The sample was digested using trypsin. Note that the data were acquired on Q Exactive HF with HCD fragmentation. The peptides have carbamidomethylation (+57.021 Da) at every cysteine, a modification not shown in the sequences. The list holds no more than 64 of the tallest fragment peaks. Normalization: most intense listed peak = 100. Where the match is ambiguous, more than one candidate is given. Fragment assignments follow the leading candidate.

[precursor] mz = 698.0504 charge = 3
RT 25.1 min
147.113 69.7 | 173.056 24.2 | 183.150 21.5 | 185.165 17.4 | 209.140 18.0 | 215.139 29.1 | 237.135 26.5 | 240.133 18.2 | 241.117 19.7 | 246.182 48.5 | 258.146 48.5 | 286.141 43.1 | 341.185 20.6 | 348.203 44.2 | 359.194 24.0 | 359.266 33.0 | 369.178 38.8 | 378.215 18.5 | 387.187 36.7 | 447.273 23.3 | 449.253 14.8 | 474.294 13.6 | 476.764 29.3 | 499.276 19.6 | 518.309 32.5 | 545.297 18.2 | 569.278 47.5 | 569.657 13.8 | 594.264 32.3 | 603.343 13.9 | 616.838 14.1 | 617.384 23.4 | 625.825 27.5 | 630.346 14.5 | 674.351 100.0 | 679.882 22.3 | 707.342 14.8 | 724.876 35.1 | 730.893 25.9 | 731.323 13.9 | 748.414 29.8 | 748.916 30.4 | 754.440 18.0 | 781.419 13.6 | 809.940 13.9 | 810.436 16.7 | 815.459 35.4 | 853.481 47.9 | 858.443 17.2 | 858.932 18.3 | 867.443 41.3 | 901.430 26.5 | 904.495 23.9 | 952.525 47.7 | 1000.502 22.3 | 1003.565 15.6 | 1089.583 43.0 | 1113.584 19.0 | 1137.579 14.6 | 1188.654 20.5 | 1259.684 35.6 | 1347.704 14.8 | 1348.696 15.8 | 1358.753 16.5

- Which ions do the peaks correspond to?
  y1 147.113, b2 173.056, int(HV-CO) 209.140, int(LT) 215.139, int(HV) 237.135, y2 246.182, a3 258.146, b3 286.141, int(PLH) 348.203, a4 359.194, y3 359.266, b4-H2O 369.178, b4 387.187, int(PLHV) 447.273, int(TPLH) 449.253, y4 474.294, y8(2+) 476.764, int(PLHVA) 518.309, y9(2+) 545.297, y11(2+) 630.346, y12(2+) 679.882, y13(2+) 748.414, y13(2+)+i 748.916, y7 815.459, y15(2+) 853.481, b16-H2O(2+) 858.443, b16-NH3(2+) 858.932, b16(2+) 867.443, b9 904.495, y8 952.525, b10 1003.565, y9 1089.583, y10 1188.654, y11 1259.684, y12 1358.753

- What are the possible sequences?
  - N[Deamidated]GLTPLHVAVHHNNLDIVK, 95%

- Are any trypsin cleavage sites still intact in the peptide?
  Zero missed sites.

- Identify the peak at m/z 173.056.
  m/z 173.056 is identified as b2, representing the first 2 residues (NG), charge 1+.

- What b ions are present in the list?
  b2, b3, b4, b9, b10 and b16.

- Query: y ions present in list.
  y1, y2, y3, y4, y7, y8, y9, y10, y11, y12, y13 and y15.